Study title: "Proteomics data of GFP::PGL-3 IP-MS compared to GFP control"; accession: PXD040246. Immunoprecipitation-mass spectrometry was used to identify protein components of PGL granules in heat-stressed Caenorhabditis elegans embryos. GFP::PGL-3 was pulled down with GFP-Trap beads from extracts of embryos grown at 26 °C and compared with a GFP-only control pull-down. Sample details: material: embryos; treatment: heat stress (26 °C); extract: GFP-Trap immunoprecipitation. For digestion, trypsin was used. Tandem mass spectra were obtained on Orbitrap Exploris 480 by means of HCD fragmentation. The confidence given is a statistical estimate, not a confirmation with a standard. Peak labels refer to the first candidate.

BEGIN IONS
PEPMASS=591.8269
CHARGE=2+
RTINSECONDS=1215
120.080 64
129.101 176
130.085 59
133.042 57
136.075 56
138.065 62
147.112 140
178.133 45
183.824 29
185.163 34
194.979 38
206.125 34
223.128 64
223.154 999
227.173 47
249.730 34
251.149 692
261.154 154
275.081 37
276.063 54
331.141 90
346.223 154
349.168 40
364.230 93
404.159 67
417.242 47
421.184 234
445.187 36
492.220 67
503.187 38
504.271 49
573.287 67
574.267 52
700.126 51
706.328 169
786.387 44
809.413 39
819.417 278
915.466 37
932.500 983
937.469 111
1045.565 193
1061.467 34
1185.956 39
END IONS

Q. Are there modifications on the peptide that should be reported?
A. Negative.

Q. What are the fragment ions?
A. 147.112 = y1 +K, 417.242 = y4 +GNV, 504.271 = y5 +S, 706.328 = y7 +DS, 819.417 = y8 +I, 932.500 = y9 +L, 1045.565 = y10 +I, 251.149 = b2 +HI, 364.230 = b3 +L, 937.469 = b9, 129.101 = y1-H2O, 130.085 = y1-NH3, 573.287 = y6-H2O, 574.267 = y6-NH3, 915.466 = y9-NH3, 346.223 = b3-H2O, 223.154 = a2, 227.173 = int IL

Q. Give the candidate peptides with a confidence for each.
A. HILIDSSGNVK
Confidence: secure

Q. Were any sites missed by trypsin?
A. None were missed.

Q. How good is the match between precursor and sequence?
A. The computed m/z is 591.8275; the error is therefore -1.0 ppm.